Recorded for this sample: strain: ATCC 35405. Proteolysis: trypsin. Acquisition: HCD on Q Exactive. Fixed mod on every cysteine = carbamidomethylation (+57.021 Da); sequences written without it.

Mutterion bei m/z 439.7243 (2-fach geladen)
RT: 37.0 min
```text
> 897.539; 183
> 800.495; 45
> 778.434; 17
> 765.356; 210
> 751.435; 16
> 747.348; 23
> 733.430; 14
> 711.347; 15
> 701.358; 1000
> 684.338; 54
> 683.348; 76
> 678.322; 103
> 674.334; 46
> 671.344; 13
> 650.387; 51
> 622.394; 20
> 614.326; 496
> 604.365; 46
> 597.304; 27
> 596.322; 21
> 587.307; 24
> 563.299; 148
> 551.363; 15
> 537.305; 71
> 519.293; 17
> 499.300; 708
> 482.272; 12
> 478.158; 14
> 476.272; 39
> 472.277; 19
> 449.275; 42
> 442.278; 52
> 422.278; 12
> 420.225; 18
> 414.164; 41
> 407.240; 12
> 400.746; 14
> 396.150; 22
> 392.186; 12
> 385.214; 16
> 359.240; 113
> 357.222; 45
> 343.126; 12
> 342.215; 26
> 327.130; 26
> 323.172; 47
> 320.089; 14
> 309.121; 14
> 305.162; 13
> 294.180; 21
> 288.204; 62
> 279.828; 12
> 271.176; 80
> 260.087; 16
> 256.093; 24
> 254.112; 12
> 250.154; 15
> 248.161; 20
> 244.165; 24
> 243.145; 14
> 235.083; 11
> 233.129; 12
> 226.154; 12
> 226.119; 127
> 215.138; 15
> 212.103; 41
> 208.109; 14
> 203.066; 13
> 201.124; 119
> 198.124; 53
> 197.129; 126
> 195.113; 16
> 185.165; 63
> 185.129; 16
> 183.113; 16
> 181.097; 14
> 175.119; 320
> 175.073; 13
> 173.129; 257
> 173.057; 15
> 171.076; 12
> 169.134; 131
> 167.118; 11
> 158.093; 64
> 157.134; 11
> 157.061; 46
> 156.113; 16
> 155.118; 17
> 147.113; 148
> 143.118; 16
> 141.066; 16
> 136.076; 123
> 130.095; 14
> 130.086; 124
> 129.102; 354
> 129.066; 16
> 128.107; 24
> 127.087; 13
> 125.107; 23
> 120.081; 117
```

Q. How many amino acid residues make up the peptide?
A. Residues: 8.

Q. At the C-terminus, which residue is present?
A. That is arginine (R).

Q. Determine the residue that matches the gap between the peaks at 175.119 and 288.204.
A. The interval measures 113.085 and matches leucine or isoleucine (L/I), residue mass 113.084.

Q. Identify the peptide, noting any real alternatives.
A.
1. ISDGM[Oxidation]AIR (confidence 0.99)

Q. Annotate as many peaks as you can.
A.
  158.093 y1-NH3+
  173.129 a2+
  175.119 y1+
  183.113 b2-H2O+
  201.124 b2+
  260.087 internal SDG
  271.176 y2-NH3+
  288.204 y2+
  320.089 internal DGM[Oxidation]
  342.215 y3-NH3+
  359.240 y3+
  442.278 y4-CH4SO+
  499.300 y5-CH4SO+
  563.299 y5+
  614.326 y6-CH4SO+
  678.322 y6+
  701.358 y7-CH4SO+
  747.348 y7-H2O+
  765.356 y7+
Likely interfering peptide: VPPQPPVKDITK, charge 3, m/z 440.26; its peaks: y1+ 147.113, b2+ 197.129, y2+ 248.161, b3+ 294.180, y4+ 476.272, b5+ 519.293, y5+ 604.365, y8+ 897.539